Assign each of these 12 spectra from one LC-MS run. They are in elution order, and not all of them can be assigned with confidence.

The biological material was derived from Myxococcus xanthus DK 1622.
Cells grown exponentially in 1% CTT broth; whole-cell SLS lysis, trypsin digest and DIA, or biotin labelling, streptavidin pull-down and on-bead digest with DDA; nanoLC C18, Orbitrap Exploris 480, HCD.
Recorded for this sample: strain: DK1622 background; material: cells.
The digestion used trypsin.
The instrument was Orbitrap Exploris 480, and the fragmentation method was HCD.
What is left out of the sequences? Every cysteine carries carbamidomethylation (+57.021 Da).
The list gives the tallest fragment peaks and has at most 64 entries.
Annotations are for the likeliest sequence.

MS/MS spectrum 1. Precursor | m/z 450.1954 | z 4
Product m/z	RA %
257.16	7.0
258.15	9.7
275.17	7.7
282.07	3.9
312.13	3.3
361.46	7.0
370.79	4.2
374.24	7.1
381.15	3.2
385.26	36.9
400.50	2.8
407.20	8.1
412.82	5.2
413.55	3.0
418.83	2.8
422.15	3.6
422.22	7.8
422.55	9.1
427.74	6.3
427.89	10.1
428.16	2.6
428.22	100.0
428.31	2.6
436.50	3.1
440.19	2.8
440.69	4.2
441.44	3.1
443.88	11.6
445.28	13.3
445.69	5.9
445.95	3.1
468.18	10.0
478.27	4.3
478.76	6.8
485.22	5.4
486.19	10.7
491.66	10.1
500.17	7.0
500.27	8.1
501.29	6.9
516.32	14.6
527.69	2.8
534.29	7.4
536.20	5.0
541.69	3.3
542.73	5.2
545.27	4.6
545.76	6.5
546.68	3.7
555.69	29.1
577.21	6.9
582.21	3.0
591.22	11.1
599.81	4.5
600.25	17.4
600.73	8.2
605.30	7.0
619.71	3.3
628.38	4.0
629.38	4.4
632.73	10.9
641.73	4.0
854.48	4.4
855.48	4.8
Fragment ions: 257.16 is y2-H2O | 258.15 is y2-NH3 | 275.17 is y2 | 312.13 is b3 | 374.24 is y3 | 381.15 is b4-H2O | 445.28 is y4 | 445.69 is prec-H2O^4 | 445.95 is prec-NH3^4 | 468.18 is b5-H2O | 485.22 is y9^2 | 486.19 is b5 | 491.66 is b9^2 | 516.32 is y5 | 542.73 is y10^2 | 546.68 is b10-H2O^2 | 555.69 is b10^2 | 582.21 is b11-H2O^2 | 591.22 is b11^2 | 600.25 is y11^2 | 632.73 is b12-H2O^2 | 641.73 is b12^2
Sequence: SHSSSLDDDQATAAVQK, carrying a potassium ion in place of a proton (+37.956 Da) at an undetermined site 90%

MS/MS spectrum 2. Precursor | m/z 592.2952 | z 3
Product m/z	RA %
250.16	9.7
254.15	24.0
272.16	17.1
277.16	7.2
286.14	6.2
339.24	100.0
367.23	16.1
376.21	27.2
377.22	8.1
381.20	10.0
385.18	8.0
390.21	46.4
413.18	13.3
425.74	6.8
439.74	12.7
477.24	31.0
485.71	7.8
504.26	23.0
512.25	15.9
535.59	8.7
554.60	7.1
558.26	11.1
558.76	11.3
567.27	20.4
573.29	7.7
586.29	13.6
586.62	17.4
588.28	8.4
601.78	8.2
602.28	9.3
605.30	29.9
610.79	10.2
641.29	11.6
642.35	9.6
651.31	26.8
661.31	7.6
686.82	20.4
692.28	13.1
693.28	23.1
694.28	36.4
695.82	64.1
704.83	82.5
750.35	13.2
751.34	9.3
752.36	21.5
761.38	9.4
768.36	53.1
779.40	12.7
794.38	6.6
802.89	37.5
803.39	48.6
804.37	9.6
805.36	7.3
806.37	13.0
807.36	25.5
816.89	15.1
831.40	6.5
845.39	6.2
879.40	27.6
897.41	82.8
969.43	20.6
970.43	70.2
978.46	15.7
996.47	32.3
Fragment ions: 254.15 is b3-H2O | 272.16 is b3 | 367.23 is b4-H2O | 381.20 is b8-H2O^2 | 390.21 is b8^2 | 439.74 is b9^2 | 477.24 is y4 | 504.26 is b10^2 | 535.59 is y14^3 | 558.26 is y9-H2O^2 | 558.76 is y9-NH3^2 | 567.27 is y9^2 | 573.29 is y15^3 | 586.29 is prec-H2O^3 | 586.62 is prec-NH3^3 | 601.78 is y10-H2O^2 | 602.28 is y10-NH3^2 | 605.30 is y5 | 610.79 is y10^2 | 642.35 is b7 | 661.31 is y11^2 | 686.82 is y12-H2O^2 | 695.82 is y12^2 | 750.35 is y6-H2O | 751.34 is y6-NH3 | 752.36 is y13^2 | 768.36 is y6 | 779.40 is b8 | 794.38 is y14-NH3^2 | 802.89 is y14^2 | 803.39 is y14^2 isotope | 879.40 is y7-H2O | 897.41 is y7 | 978.46 is y8-H2O | 996.47 is y8
Sequence: GITIS(-18.01)TSHVEYQTSNR 70% / GITIST(-18.01)SHVEYQTSNR 10% / GITISTS(-18.01)HVEYQTSNR 5% / another sequence or form 15%

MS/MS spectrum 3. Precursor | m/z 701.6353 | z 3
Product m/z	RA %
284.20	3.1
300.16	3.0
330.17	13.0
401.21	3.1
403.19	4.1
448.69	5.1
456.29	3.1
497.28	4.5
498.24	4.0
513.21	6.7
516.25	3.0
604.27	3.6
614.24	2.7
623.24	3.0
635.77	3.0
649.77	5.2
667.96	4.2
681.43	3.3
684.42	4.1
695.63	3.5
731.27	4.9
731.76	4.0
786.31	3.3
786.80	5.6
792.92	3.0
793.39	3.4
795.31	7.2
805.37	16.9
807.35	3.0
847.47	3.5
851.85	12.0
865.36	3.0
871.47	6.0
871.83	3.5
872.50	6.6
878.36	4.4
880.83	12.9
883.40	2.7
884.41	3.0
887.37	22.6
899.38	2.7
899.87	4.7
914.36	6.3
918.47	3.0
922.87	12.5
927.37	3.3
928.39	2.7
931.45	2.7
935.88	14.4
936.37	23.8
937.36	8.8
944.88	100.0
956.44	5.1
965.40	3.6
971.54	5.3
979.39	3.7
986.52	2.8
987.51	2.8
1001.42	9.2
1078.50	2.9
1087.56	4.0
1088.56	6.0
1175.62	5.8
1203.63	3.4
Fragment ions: 300.16 is int(LDA) | 330.17 is b3 | 401.21 is b4 | 403.19 is y6^2 | 604.27 is y9^2 | 667.96 is y16^3 | 695.63 is prec-H2O^3 | 731.27 is y11^2 | 786.31 is y12-H2O^2 | 786.80 is y12-NH3^2 | 795.31 is y12^2 | 805.37 is y6 | 851.85 is y13^2 | 878.36 is b8-H2O | 887.37 is y14^2 | 935.88 is y15-H2O^2 | 936.37 is y15-NH3^2 | 944.88 is y15^2 | 965.40 is y7 | 1001.42 is y16^2 | 1078.50 is y8
Sequence: TLDALQTDELCPCNWTK + a potassium ion in place of a proton (+37.956 Da) (site open) 90%

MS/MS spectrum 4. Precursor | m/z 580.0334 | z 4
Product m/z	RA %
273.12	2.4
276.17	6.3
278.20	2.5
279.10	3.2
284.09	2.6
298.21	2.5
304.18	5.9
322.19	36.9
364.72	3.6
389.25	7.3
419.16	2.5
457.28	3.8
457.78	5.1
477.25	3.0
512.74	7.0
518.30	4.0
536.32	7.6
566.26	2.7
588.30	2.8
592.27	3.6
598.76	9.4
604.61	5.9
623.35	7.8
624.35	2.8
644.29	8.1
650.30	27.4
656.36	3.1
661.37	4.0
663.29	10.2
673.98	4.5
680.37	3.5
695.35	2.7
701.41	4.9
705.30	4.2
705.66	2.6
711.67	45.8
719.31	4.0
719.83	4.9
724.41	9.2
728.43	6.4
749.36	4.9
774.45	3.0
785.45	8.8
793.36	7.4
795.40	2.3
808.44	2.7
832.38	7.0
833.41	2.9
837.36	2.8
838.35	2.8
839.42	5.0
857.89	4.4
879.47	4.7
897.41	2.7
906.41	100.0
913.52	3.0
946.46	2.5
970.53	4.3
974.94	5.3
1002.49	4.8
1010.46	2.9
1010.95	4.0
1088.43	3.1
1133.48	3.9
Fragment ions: 276.17 is y2 | 279.10 is int(YD) | 298.21 is b3 | 322.19 is int(LAH) | 389.25 is y3 | 536.32 is y4 | 598.76 is y10^2 | 623.35 is y5 | 650.30 is y16^3 | 663.29 is y11^2 | 673.98 is y17^3 | 711.67 is y18^3 | 719.83 is y12^2 | 724.41 is y6 | 749.36 is y19^3 | 793.36 is y13^2 | 839.42 is y7 | 857.89 is y14^2 | 879.47 is b8 | 897.41 is y15-H2O^2 | 906.41 is y15^2 | 974.94 is y16^2 | 1002.49 is y8 | 1010.46 is y17^2 | 1010.95 is y17^2 isotope
Sequence: AILAHPEFIEGDYDTSFLTR with a sodium ion in place of a proton (+21.982 Da); the site is not settled 90%

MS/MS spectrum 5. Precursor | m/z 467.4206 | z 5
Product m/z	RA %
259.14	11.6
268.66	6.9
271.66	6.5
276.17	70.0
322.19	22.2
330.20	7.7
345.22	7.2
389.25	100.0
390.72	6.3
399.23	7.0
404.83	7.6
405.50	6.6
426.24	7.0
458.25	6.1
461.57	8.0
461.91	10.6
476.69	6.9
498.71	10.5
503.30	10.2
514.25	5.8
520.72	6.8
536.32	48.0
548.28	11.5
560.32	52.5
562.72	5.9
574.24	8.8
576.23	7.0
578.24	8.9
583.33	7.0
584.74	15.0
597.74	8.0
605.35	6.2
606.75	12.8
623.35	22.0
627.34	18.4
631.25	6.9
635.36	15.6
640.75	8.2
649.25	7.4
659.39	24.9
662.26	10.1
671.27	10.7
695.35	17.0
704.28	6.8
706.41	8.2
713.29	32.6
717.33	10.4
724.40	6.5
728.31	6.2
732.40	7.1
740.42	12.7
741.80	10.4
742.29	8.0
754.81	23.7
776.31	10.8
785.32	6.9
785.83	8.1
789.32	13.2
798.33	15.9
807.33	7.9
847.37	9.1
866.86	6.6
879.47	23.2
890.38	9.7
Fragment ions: 259.14 is y2-NH3 | 268.66 is y4^2 | 276.17 is y2 | 322.19 is int(LAH) | 389.25 is y3 | 520.72 is y8^2 | 536.32 is y4 | 578.24 is y9^2 | 597.74 is y10-H2O^2 | 606.75 is y10^2 | 623.35 is y5 | 662.26 is y11-H2O^2 | 671.27 is y11^2 | 724.40 is y6 | 732.40 is b7 | 879.47 is b8 | 890.38 is b16-H2O^2
Sequence: AILAHPEFIEGDYDTSFLTR, carrying a calcium ion in place of two protons (+37.947 Da) at an undetermined site 90%

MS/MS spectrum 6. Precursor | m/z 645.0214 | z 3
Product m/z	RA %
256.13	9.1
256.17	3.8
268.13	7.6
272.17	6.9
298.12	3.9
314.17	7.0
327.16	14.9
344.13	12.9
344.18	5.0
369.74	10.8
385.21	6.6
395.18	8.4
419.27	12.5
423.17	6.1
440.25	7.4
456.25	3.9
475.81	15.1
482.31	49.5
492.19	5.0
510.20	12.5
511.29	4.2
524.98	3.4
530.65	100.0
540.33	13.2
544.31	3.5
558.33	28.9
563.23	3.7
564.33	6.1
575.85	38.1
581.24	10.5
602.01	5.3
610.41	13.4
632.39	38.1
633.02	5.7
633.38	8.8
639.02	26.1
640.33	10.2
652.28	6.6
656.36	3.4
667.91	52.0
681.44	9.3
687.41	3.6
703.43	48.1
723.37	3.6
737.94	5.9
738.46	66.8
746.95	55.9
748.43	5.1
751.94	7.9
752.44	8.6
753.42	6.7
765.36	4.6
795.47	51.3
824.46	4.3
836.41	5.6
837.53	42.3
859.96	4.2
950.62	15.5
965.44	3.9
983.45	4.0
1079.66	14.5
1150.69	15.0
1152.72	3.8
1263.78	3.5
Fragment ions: 256.13 is int(PSA) | 256.17 is int(AAL) | 268.13 is int(T(-18.01)PS) | 272.17 is y2 | 314.17 is int(LAE) | 327.16 is int(PSAA) | 344.13 is b3 | 369.74 is y7^2 | 385.21 is int(ALAE) | 419.27 is y8^2 | 423.17 is b4-H2O | 440.25 is int(PSAAL) | 475.81 is y9^2 | 482.31 is y4 | 510.20 is b5-H2O | 511.29 is int(PSAALA) | 530.65 is y16^3 | 540.33 is y10^2 | 558.33 is y17^3 | 575.85 is y11^2 | 581.24 is b6-H2O | 602.01 is y18^3 | 610.41 is y5 | 632.39 is y12^2 | 639.02 is prec-H2O^3 | 652.28 is b7-H2O | 667.91 is y13^2 | 681.44 is y6 | 703.43 is y14^2 | 737.94 is y15-H2O^2 | 738.46 is y7 | 746.95 is y15^2 | 765.36 is b8-H2O | 795.47 is y16^2 | 837.53 is y8 | 950.62 is y9 | 965.44 is b10-H2O | 983.45 is b10 | 1079.66 is y10 | 1150.69 is y11 | 1263.78 is y12
Sequence: EMT(-18.01)PSAALAEIVGAKPLPR 60% / E(-18.01)MTPSAALAEIVGAKPLPR 30%

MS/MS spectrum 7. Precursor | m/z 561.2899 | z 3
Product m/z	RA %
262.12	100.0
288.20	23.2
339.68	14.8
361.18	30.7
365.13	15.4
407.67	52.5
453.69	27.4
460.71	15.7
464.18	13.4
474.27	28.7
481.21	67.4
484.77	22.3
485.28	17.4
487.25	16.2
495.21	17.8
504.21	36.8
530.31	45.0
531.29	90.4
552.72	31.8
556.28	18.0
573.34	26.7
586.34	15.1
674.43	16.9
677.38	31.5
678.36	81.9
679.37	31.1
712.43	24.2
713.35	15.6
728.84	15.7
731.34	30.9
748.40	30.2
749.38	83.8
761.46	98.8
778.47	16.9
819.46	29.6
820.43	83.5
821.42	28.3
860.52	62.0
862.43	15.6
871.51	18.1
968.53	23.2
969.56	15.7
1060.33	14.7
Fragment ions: 339.68 is y6^2 | 361.18 is y3 | 474.27 is y4 | 531.29 is y5 | 678.36 is y6 | 731.34 is b8-H2O | 749.38 is y15^2 | 820.43 is y8 | 862.43 is b9
Sequence: ALFGSGDTIAAFGLN(+0.98)AR 85% / another sequence or form 15%

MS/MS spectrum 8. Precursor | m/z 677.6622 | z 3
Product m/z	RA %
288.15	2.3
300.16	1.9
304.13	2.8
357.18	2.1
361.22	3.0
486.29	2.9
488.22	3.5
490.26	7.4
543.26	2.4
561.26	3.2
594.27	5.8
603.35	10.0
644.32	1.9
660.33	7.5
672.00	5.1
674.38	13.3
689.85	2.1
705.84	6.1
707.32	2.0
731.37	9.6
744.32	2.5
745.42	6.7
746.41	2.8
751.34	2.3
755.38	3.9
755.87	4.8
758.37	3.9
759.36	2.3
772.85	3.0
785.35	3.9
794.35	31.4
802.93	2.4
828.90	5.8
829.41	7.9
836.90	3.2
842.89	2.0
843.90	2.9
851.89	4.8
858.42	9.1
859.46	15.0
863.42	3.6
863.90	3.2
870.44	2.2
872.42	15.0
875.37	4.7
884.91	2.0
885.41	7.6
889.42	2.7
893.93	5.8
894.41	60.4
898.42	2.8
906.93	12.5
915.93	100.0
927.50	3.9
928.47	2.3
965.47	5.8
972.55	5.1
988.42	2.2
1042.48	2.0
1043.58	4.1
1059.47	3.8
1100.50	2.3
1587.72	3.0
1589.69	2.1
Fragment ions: 288.15 is b3 | 357.18 is b4-H2O | 488.22 is int(PFQD) | 660.33 is b7-H2O | 672.00 is prec-NH3^3 | 705.84 is y13^2 | 731.37 is y6 | 828.90 is y15^2 | 829.41 is y15^2 isotope | 863.42 is y16-H2O^2 | 863.90 is y16-NH3^2 | 872.42 is y16^2 | 906.93 is y17-H2O^2 | 915.93 is y17^2 | 965.47 is y18^2
Sequence: TVSSFVGLATGELPFQDPK and a calcium ion in place of two protons (+37.947 Da), position not fixed by the fragments 40% / another sequence or form 60%

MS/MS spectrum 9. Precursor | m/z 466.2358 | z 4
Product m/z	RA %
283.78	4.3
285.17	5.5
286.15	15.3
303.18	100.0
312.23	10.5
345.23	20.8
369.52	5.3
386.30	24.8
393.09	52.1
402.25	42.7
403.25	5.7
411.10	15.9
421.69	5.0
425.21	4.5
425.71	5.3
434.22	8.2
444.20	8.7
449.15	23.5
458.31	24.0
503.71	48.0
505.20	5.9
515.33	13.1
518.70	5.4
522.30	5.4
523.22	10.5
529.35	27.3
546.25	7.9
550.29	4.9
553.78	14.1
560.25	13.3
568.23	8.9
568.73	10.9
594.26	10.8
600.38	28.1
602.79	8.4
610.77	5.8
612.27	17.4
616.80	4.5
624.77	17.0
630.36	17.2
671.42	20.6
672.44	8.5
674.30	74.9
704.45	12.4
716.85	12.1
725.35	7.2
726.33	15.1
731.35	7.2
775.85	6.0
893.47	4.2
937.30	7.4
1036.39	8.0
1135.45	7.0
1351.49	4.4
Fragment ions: 285.17 is y2-H2O | 286.15 is y2-NH3 | 303.18 is y2 | 312.23 is b3 | 402.25 is y3 | 515.33 is y4 | 553.78 is y9^2 | 630.36 is y5 | 775.85 is y13^2
Sequence: VLVVDDDPDLLDLVQR, carrying a calcium ion in place of two protons (+37.947 Da) at an undetermined site 40% / another sequence or form 60%

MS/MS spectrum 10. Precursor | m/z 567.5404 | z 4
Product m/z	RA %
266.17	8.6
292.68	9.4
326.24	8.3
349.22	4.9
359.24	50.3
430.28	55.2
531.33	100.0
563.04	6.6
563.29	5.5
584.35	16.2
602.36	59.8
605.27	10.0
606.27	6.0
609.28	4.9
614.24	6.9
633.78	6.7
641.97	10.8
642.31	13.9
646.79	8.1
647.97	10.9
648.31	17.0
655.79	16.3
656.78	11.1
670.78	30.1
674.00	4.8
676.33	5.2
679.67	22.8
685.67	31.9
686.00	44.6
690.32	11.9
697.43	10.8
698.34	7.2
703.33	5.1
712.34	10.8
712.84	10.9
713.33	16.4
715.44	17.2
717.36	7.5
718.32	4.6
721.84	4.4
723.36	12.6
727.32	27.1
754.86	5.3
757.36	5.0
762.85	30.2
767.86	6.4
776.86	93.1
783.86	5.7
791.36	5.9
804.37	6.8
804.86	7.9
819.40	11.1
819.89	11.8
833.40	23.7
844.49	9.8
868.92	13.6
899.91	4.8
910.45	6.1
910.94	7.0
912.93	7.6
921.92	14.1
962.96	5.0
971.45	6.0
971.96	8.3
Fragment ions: 266.17 is y5^2 | 292.68 is y6-H2O^2 | 326.24 is b3 | 349.22 is y7-H2O^2 | 359.24 is y3 | 430.28 is y4 | 531.33 is y5 | 563.04 is prec-H2O^4 | 563.29 is prec-H2O^4 isotope | 584.35 is y6-H2O | 602.36 is y6 | 697.43 is y7-H2O | 712.84 is y14-H2O^2 | 713.33 is y14-NH3^2 | 715.44 is y7 | 721.84 is y14^2 | 757.36 is y15^2 | 844.49 is y8 | 912.93 is y18-H2O^2 | 921.92 is y18^2 | 971.45 is y19^2 | 971.96 is y19^2 isotope
Sequence: VLIVDDVASSGDTLELATALAR with a calcium ion in place of two protons (+37.947 Da) (unlocalised) 40% / another sequence or form 60%

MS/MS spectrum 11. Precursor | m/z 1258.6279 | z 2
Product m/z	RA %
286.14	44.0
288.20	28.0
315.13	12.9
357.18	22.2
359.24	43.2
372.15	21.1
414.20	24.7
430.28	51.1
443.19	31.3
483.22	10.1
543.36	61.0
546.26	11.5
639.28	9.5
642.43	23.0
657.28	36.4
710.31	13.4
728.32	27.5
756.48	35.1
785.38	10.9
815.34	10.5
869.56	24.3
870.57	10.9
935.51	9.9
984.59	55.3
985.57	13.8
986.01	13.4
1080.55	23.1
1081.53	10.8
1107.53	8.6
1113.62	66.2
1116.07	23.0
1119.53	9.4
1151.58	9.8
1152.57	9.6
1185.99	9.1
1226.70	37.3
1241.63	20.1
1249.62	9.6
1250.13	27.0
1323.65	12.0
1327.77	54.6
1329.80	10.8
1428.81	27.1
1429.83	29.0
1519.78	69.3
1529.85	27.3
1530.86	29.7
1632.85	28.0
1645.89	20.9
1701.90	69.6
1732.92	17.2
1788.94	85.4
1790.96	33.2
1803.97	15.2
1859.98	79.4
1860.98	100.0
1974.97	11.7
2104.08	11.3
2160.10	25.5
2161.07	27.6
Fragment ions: 286.14 is b3 | 288.20 is y2 | 315.13 is int(N(+0.98)QA) | 357.18 is b4 | 359.24 is y3 | 372.15 is int(AGN(+0.98)Q) | 414.20 is b5 | 430.28 is y4 | 543.36 is y5 | 639.28 is b7-H2O | 642.43 is y6 | 657.28 is b7 | 710.31 is b8-H2O | 728.32 is b8 | 756.48 is y7 | 869.56 is y8 | 984.59 is y9 | 986.01 is y19-NH3^2 | 1080.55 is y21^2 | 1113.62 is y10 | 1116.07 is y22^2 | 1151.58 is y23^2 | 1226.70 is y11 | 1249.62 is prec-H2O^2 | 1250.13 is prec-NH3^2 | 1327.77 is y12 | 1428.81 is y13 | 1529.85 is y14 | 1530.86 is y14 isotope | 1701.90 is y16 | 1788.94 is y17 | 1859.98 is y18 | 1860.98 is y18 isotope | 2160.10 is y21
Sequence: DVAAGN(+0.98)QASGDTTTLEDLNVLAALR 80% / DVAAGNQ(+0.98)ASGDTTTLEDLNVLAALR 20%

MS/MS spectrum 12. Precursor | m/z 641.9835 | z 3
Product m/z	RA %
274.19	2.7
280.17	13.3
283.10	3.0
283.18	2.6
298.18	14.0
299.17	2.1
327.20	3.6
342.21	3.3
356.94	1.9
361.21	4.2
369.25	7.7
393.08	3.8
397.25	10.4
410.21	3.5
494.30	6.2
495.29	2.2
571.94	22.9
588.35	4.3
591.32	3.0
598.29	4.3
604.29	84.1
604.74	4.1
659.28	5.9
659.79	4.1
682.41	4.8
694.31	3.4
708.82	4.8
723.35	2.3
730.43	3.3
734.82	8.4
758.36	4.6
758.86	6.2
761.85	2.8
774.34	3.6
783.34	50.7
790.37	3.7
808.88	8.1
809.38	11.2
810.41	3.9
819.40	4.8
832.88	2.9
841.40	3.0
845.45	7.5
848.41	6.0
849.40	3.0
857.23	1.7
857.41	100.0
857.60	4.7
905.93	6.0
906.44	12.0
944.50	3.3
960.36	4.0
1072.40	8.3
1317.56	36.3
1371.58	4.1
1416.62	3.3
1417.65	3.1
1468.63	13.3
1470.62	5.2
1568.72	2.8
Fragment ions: 280.17 is int(PTV-H2O) | 298.18 is int(PTV) | 361.21 is y3 | 397.25 is int(PTVV) | 494.30 is int(PPTVV) | 571.94 is y15^3 | 604.29 is y16^3 | 659.28 is y11^2 | 694.31 is y6 | 708.82 is y12^2 | 758.36 is y13^2 | 758.86 is y13^2 isotope | 808.88 is y14^2 | 809.38 is y14^2 isotope | 848.41 is y15-H2O^2 | 857.41 is y15^2 | 905.93 is y16^2 | 906.44 is y16^2 isotope | 960.36 is y8 | 1317.56 is y11 | 1416.62 is y12
Sequence: IPPTVVPFLEDMSDDVK + a sodium ion in place of a proton (+21.982 Da) (site open) 90%